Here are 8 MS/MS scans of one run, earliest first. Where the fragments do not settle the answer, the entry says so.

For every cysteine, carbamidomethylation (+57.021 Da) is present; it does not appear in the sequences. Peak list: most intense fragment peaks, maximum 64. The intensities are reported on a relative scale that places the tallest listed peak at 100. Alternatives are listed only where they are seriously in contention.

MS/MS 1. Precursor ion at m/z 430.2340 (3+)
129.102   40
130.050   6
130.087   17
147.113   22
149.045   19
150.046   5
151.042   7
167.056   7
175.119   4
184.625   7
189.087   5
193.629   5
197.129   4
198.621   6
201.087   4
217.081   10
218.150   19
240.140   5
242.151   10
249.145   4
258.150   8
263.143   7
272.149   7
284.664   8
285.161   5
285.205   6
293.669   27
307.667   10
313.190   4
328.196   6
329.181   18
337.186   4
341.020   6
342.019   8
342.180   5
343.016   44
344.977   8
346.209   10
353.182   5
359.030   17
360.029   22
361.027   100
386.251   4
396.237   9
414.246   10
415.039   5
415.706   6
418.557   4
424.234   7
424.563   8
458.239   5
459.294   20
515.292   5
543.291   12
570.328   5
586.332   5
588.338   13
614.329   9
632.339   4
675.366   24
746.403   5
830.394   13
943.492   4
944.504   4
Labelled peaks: 147.113: y1; 218.150: y2; 346.209: y3; 459.294: y4; 588.338: y5; 675.366: y6; 746.403: y7; 285.205: b2; 414.246: b3; 543.291: b4; 272.149: b4^2; 614.329: b5; 307.667: b5^2; 830.394: b7; 415.706: b7^2; 943.492: b8; 129.102: y1-18; 130.087: y1-17; 328.196: y3-18; 329.181: y3-17; 570.328: y5-18; 396.237: b3-18; 198.621: b3-18^2; 263.143: b4-18^2; 342.180: b6-18^2; 386.251: a3; 515.292: a4; 586.332: a5; 424.234: parent-18^3; 424.563: parent-17^3; 313.190: internal LQA
Plausible peptides:
1) RKEEASELQAK	near certain, 99%

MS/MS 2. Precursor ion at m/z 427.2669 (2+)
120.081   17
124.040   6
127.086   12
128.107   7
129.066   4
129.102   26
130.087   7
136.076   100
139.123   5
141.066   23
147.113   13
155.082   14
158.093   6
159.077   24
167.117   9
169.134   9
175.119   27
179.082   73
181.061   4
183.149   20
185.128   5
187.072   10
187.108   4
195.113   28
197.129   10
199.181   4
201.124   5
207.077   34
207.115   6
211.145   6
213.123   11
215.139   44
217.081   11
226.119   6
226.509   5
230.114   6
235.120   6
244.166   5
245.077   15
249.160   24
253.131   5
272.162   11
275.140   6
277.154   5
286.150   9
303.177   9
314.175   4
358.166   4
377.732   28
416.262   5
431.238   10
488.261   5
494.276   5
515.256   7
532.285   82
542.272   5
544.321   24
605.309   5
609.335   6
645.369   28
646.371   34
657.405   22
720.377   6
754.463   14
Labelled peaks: 175.119: y1; 416.262: y3; 544.321: y4; 657.405: y5; 754.463: y6; 377.732: y6^2; 197.129: b2; 158.093: y1-17; 169.134: a2
Plausible peptides:
1) VPLQQLR	very likely, 85%

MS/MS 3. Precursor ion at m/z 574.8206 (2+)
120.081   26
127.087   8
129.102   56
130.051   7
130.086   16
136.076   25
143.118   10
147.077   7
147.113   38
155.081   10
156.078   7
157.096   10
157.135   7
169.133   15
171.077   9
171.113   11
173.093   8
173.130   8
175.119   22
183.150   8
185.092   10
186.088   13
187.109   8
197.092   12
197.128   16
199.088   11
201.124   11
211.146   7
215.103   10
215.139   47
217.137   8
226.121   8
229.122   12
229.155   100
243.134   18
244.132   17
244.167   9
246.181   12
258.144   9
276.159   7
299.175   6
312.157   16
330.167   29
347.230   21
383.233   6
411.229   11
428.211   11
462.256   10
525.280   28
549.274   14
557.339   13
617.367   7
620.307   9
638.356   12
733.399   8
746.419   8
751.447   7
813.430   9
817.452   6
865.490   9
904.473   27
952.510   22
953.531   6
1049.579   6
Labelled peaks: 147.113: y1; 638.356: y5; 751.447: y6; 865.490: y7; 952.510: y8; 1049.579: y9; 525.280: y9^2; 197.128: b2; 129.102: y1-18; 130.086: y1-17; 169.133: a2; 136.076: immonium Y
Plausible peptides:
1) VPSNLLYNTK	near certain, 99%

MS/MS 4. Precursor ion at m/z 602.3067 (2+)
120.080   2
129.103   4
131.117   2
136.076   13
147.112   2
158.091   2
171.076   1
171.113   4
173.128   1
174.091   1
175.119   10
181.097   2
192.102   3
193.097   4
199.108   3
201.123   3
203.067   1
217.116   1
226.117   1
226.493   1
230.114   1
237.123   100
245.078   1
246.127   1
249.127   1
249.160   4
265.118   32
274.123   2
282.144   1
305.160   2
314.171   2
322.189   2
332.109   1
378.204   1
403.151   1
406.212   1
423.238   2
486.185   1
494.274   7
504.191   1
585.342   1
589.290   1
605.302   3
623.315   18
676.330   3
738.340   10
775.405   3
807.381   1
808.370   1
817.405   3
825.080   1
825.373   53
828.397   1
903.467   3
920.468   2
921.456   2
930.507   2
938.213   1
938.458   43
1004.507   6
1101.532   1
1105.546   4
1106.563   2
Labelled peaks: 175.119: y1; 589.290: y5; 817.405: y7; 930.507: y8; 274.123: b2; 158.091: y1-17; 246.127: a2
Plausible peptides:
1) LCIEVTPESR	toss-up, 60%

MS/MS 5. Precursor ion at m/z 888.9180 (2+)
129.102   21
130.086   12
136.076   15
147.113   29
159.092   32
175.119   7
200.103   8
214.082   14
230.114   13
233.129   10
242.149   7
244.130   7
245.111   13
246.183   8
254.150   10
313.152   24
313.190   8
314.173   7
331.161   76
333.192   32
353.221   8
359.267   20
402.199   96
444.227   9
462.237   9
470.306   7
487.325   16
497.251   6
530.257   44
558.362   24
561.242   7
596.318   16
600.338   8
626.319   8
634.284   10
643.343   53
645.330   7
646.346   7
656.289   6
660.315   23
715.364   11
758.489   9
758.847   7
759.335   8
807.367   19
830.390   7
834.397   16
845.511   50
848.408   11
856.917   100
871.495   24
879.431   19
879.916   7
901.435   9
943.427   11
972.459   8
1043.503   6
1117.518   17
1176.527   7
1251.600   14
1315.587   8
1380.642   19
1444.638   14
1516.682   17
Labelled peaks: 147.113: y1; 333.192: y2; 462.237: y3; 634.284: y5; 834.397: y7; 1117.518: y10; 561.242: b5; 660.315: b6; 943.427: b9; 1315.587: b13; 1444.638: b14; 129.102: y1-18; 130.086: y1-17; 444.227: y3-18; 596.318: b6-64; 879.431: b9-64; 1251.600: b13-64; 1380.642: b14-64; 856.917: parent-64^2; 879.916: parent-18^2; 159.092: immonium W
Plausible peptides:
1) RM[+15.9949]GAEVPADSLGDEWK	very likely, 90%

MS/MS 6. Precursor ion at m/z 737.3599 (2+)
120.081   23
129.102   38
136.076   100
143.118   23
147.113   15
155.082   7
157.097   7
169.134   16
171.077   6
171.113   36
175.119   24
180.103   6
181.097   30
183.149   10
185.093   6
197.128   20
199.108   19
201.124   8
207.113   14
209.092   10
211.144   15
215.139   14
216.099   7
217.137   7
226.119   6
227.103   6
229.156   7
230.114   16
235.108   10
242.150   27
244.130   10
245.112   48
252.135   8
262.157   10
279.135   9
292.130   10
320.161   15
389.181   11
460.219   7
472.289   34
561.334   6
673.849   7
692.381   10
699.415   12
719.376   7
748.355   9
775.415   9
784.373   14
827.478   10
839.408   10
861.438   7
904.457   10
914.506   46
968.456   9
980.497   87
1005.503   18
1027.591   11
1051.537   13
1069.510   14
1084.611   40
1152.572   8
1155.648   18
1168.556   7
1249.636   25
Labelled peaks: 175.119: y1; 561.334: y5; 692.381: y6; 839.408: y7; 968.456: y8; 1069.510: y9; 171.113: b2; 242.150: b3; 775.415: y7-64; 904.457: y8-64; 1005.503: y9-64; 143.118: a2; 136.076: immonium Y
Plausible peptides:
1) GLAYTEM[+15.9949]MTTLAR	likely, 65%
2) GIAYTEM[+15.9949]MTTLAR	long shot, 30%
Mass alone cannot separate the I and L versions.

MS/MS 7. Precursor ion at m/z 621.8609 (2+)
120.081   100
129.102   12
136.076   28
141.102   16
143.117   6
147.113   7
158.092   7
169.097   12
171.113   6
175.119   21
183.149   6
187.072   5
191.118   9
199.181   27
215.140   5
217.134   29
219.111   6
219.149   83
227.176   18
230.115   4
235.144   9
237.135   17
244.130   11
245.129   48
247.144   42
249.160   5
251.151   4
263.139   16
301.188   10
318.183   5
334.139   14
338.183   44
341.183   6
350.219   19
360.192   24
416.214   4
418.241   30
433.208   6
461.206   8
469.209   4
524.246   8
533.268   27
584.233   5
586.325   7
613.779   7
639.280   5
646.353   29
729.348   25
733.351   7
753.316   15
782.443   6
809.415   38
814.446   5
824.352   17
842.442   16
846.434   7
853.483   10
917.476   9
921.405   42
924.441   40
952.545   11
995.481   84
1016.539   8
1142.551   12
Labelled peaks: 147.113: y1; 301.188: y3; 416.214: y4; 733.351: y7; 846.434: y8; 917.476: y9; 1016.539: y10; 227.176: b2; 129.102: y1-18; 199.181: a2
Plausible peptides:
1) LIVALMSVDGPK	very likely, 90%
Looks chimeric with: VFADYIDAATR, charge 2, m/z 621.31; its peaks: 175.119: y1; 247.144: b2; 318.183: b3; 418.241: y4; 433.208: b4; 533.268: y5; 646.353: y6; 809.415: y7; 924.441: y8; 995.481: y9; 1142.551: y10

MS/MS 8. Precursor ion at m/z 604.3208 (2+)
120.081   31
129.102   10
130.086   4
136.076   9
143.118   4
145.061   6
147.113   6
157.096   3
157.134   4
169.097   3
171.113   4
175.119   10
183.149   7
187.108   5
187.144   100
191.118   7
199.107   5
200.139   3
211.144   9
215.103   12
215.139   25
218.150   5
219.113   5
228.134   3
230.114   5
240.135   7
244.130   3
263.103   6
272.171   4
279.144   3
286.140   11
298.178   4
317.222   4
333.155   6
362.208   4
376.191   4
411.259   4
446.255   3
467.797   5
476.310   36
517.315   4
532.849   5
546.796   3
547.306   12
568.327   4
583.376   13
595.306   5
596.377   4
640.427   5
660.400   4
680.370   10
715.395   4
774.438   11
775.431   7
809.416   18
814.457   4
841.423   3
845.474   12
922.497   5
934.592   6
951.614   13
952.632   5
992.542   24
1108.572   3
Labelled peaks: 175.119: y1; 517.315: y4; 680.370: y5; 809.416: y6; 922.497: y7; 1108.572: y9; 215.103: b2; 286.140: b3; 187.108: a2; 595.306: parent-18^2; 136.076: immonium Y
Plausible peptides:
1) VDAIEYLTQR	near certain, 99%
Looks chimeric with: TIFANITEVAK, charge 2, m/z 603.84; its peaks: 147.113: y1; 215.139: b2; 218.150: y2; 362.208: b3; 547.306: y5; 774.438: y7; 845.474: y8; 992.542: y9

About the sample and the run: Sample organism: Sporothrix sp. Peptides were generated by digestion with trypsin. Instrument used: Orbitrap Exploris 480. Fragmentation used: HCD.